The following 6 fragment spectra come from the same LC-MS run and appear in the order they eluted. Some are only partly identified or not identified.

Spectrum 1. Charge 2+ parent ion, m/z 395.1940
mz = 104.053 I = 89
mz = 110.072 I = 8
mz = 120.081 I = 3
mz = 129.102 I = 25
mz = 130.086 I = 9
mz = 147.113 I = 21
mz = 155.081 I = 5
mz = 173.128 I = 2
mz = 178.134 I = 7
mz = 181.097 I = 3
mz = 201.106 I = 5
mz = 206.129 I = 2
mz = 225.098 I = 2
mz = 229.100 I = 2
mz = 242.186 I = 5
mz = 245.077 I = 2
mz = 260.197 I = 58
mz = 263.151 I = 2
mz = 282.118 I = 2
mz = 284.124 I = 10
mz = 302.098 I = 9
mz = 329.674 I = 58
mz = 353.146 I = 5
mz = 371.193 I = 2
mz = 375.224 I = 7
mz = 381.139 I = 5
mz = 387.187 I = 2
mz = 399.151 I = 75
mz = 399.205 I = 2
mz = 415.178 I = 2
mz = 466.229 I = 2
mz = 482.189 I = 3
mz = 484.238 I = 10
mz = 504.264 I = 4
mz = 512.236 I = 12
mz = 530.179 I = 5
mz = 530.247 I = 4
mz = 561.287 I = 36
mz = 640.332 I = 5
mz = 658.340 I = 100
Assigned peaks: y1 +K 147.113, y2 +L 260.197, y3 +D 375.224, y4 +E 504.264, y5 +G 561.287, y6 +P 658.340, y6 2+ 329.674, b2 +MP 229.100, y1-H2O 129.102, y1-NH3 130.086, y2-H2O 242.186, y6-H2O 640.332, a2 201.106, PG internal 155.081, ED internal 245.077, PGE internal 284.124, GED internal 302.098, PGED internal 399.151, PGEDL internal 512.236, imm M 104.053
Peptide: MPGEDLK
ID confidence: 99%

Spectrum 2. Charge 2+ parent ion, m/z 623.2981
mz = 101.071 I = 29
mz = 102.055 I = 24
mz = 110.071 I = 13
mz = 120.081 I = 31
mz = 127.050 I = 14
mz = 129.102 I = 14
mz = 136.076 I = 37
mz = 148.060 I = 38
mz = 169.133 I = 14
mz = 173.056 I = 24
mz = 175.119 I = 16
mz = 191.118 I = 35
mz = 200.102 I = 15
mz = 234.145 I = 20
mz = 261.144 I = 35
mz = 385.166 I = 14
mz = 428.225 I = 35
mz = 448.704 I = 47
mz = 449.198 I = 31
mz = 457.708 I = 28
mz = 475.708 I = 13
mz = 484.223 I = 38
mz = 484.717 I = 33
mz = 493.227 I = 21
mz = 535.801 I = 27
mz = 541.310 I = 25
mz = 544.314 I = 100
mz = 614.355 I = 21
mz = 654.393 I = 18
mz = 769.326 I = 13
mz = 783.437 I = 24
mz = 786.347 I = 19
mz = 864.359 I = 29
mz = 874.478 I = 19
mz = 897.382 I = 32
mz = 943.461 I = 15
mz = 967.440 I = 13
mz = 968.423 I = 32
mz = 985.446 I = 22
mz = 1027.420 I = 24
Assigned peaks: y1 +E 148.060, y2 +L 261.144, b7 786.347, b8 2+ +Q 457.708, b9 +A 985.446, b9 2+ 493.227, b7-NH3 769.326, b7-NH3 2+ 385.166, b8-NH3 897.382, b8-H2O 2+ 448.704, b8-NH3 2+ 449.198, b9-H2O 967.440, b9-NH3 968.423, b9-H2O 2+ 484.223, b9-NH3 2+ 484.717, a1 101.071, QA internal 200.102, imm E 102.055, imm H 110.071, imm F 120.081
Peptide: QGTFHSQQALE
ID confidence: 65%

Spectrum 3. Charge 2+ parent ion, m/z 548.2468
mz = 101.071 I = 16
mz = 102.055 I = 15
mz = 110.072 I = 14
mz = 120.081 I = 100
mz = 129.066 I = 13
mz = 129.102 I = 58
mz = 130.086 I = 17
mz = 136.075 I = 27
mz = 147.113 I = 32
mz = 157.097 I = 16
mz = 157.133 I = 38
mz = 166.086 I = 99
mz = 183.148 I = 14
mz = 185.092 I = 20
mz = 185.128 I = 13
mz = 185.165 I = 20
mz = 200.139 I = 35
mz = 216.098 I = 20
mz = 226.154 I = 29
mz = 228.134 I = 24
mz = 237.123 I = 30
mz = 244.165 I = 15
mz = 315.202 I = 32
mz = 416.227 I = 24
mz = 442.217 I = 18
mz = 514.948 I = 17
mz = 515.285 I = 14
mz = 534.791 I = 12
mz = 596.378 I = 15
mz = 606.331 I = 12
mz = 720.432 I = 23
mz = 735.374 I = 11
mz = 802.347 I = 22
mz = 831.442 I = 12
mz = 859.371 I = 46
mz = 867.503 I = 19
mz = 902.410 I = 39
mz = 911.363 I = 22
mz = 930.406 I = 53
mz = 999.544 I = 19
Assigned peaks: y1 +F 166.086, y2 +A 237.123, y8 911.363, b2 +AL 185.128, b7 802.347, b8 +G 859.371, b9 +A 930.406, a2 157.133, a9 902.410, imm E 102.055, imm F 120.081
Peptide: ALERC(cam)GDGAF
ID confidence: 65%

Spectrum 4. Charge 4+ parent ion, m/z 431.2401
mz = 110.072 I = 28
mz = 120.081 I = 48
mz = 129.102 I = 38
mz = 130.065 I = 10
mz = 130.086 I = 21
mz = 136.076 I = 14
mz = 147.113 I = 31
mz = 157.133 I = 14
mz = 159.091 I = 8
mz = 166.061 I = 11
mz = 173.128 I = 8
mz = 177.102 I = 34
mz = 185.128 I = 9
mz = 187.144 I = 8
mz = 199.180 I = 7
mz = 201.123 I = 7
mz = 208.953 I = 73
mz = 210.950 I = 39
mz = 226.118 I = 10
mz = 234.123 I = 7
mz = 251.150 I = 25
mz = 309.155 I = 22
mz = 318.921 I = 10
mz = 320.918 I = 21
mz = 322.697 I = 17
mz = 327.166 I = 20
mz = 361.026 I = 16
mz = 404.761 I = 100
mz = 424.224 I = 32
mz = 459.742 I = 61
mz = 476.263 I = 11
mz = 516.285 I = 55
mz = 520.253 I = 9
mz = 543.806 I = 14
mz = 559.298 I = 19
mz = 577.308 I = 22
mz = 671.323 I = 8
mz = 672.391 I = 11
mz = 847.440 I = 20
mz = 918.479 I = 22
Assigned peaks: y1 +K 147.113, y7 847.440, y7 2+ 424.224, y8 +A 918.479, y8 2+ 459.742, y9 2+ +I 516.285, b2 +IH 251.150, b4 +PQ 476.263, b5 +T 577.308, y1-H2O 129.102, y1-NH3 130.086, b5-H2O 559.298, PQT-H2O internal 309.155, PQT internal 327.166, imm H 110.072, imm W 159.091
Peptide: IHPQTIIAGWREATK as its M+1 isotope
ID confidence: 90%

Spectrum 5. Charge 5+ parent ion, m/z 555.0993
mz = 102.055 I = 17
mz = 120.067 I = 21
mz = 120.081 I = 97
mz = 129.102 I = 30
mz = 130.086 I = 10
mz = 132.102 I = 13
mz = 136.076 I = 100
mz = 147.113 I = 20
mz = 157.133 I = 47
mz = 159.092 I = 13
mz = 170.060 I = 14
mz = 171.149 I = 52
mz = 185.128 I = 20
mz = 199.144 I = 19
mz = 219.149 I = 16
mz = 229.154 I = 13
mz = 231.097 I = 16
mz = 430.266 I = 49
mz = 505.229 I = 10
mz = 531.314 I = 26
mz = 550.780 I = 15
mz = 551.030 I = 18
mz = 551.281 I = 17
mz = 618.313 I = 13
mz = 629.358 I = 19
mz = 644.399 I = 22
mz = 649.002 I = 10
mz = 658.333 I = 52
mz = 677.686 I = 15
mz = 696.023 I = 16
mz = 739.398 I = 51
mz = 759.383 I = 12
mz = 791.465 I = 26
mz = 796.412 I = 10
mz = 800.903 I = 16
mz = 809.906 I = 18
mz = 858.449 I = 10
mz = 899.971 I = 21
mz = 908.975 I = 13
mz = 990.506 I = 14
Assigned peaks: y1 +K 147.113, y4 +PSV 430.266, y5 +T 531.314, y6 +L 644.399, y7 +F 791.465, y16 3+ 649.002, b2 +VV 199.144, b15 2+ 858.449, b16 2+ +T 908.975, b17 2+ +Y 990.506, y1-H2O 129.102, y1-NH3 130.086, y2-NH3 229.154, b16-H2O 2+ 899.971, a2 171.149, imm F 120.081, imm Y 136.076
Peptide: VVSVSRTPGHTRYFQTYFLTPSVK as its M+1 isotope
ID confidence: 90%

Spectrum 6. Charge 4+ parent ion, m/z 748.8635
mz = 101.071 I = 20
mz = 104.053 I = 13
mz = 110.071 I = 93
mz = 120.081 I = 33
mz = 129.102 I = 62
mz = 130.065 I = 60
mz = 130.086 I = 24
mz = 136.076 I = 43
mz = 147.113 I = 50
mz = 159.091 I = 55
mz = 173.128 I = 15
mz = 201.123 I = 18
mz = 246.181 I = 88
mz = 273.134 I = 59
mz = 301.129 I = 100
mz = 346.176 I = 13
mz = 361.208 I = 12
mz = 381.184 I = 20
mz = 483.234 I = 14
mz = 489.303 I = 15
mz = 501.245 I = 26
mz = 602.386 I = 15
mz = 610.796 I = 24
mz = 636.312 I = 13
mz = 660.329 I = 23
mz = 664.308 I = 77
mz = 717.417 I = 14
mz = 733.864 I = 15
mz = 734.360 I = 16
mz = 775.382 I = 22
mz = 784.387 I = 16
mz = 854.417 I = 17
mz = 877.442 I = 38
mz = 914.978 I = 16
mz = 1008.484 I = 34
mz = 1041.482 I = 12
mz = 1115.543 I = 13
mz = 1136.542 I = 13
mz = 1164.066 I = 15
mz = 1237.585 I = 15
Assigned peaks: y1 +K 147.113, y2 +V 246.181, y3 +D 361.208, y4 +K 489.303, y5 +I 602.386, y6 +D 717.417, y7 +C(cam) 877.442, y8 +M 1008.484, y9 +Q 1136.542, y10 +T 1237.585, y18 2+ 1115.543, y19 2+ +P 1164.066, b2 +HY 301.129, b4 +TV 501.245, b5 +Y 664.308, b6 2+ +P 381.184, b10 2+ 610.796, b11 2+ +V 660.329, b12 2+ +F 733.864, b13 2+ +T 784.387, y1-H2O 129.102, y1-NH3 130.086, b4-H2O 483.234, b13-H2O 2+ 775.382, a2 273.134, a5 636.312, TV-CO internal 173.128, TV internal 201.123, imm Q 101.071, imm M 104.053, imm H 110.071, imm F 120.081, imm Y 136.076, imm W 159.091, b12 2+ 13C 734.360
Peptide: HYTVYPPPHQVFTWTQMC(cam)DIKDVK as its M+2 isotope
ID confidence: 99%

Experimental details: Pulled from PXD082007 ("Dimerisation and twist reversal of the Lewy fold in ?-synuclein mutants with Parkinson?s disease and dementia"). The sample originates from Homo sapiens. Experimental condition: material: brain; extract: sarkosyl-insoluble fraction; method: label-free LC-MS/MS, Q Exactive Plus. enzyme=trypsin. The fragmentation method was HCD.